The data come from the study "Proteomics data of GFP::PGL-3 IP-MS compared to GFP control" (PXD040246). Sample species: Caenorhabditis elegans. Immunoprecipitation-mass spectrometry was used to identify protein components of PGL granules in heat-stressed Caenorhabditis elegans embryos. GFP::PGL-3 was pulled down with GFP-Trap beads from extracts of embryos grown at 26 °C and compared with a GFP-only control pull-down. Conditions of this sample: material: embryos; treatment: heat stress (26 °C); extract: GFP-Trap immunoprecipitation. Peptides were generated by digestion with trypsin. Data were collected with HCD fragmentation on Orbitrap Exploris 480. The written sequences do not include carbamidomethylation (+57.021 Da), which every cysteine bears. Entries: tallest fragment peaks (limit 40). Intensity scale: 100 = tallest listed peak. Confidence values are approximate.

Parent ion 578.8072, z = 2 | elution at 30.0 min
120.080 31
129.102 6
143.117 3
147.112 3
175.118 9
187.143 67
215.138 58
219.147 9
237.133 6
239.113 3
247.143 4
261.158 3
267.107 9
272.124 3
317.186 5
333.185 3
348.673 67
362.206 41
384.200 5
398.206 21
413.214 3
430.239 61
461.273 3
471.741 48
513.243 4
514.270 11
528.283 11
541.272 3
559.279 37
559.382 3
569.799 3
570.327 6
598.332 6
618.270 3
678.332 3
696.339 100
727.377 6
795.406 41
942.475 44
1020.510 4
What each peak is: Imm-F 120.080; y1 175.118; a2 187.143; b2 215.138; FV-CO internal 219.147; VH internal 237.133; HE-CO internal 239.113; FV internal 247.143; LF internal 261.158; HE internal 267.107; y3 333.185; y6^2+ 348.673; b3 362.206; FVH internal 384.200; y7^2+ 398.206; y4-NH3 413.214; y4 430.239; b4 461.273; y8^2+ 471.741; FVHE internal 513.243; y9^2+ 528.283; y5-H2O 541.272; y5 559.279; prec-H2O^2+ 569.799; b5 598.332; y6-H2O 678.332; y6 696.339; b6 727.377; y7 795.406; y8 942.475
Candidates, best first: {"TLFVHEPASR": "99%"}
Modifications: none
Error: -3.3 ppm
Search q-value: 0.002
Protein: Coronin-7 (pod-1, K8ESK9)
Organism: Caenorhabditis elegans